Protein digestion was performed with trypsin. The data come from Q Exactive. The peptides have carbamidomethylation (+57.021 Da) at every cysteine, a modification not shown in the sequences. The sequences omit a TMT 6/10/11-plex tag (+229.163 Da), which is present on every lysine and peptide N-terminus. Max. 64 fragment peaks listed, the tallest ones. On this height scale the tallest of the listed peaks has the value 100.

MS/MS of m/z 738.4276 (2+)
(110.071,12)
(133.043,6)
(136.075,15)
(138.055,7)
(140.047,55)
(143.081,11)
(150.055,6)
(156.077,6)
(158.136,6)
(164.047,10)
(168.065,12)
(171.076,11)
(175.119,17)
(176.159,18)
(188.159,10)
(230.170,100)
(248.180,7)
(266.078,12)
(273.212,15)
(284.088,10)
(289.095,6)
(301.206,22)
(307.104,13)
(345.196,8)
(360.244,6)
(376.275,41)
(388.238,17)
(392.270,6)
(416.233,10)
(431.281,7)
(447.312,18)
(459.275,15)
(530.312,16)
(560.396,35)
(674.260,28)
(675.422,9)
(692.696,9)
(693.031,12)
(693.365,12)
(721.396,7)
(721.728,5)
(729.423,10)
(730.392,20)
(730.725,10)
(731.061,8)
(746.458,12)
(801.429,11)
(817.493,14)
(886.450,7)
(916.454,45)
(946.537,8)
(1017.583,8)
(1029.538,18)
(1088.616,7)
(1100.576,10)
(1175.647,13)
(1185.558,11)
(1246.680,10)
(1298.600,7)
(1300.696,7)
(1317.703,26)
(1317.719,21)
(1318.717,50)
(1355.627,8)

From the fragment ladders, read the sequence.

A neutral mass of 1474.841 Da follows from the precursor at m/z 738.4276 with charge 2+.

Start at 19.018 (water plus a proton) and follow the y series from the C-terminus:
y1 376.275: +357.257 = K(+229.16)
y2 447.312: +71.037 = A
y3 560.396: +113.084 = L/I
y4 675.422: +115.026 = D
y5 746.458: +71.036 = A
y6 817.493: +71.035 = A
y7 946.537: +129.044 = E
y8 1017.583: +71.046 = A
y9 1088.616: +71.033 = A
y10 1175.647: +87.031 = S
MH+ minus the last y ion: 300.20 = A with the terminal +229.16

b ladder, read from the N-terminal end, beginning with a proton (1.007):
b1 301.206: +300.199 = A with the terminal +229.16
b2 388.238: +87.032 = S
b3 459.275: +71.037 = A
b4 530.312: +71.037 = A
b6 730.392: +200.080 = possibly A + E (order not shown)
b7 801.429: +71.037 = A
b8 916.454: +115.025 = D
b9 1029.538: +113.084 = L/I
b10 1100.576: +71.038 = A
MH+ less water exceeds the last b ion by 357.26, corresponding to K(+229.16)

The matching peptide is ASAAEAADIAK; 1474.840 Da is its calculated mass. Caveat: nothing in these steps tells L from I.

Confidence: almost certain, 99%
Fragment ions: y1 (376.275); y2 (447.312); y3 (560.396); y4 (675.422); y5 (746.458); y6 (817.493); y7 (946.537); y8 (1017.583); y9 (1088.616); y10 (1175.647); b1 (301.206); b2 (388.238); b3 (459.275); b4 (530.312); b6 (730.392); b7 (801.429); b8 (916.454); b9 (1029.538); b10 (1100.576); a1 (273.212); a2 (360.244); a3 (431.281); p-H2O^2+ (729.423); tag ion (230.170)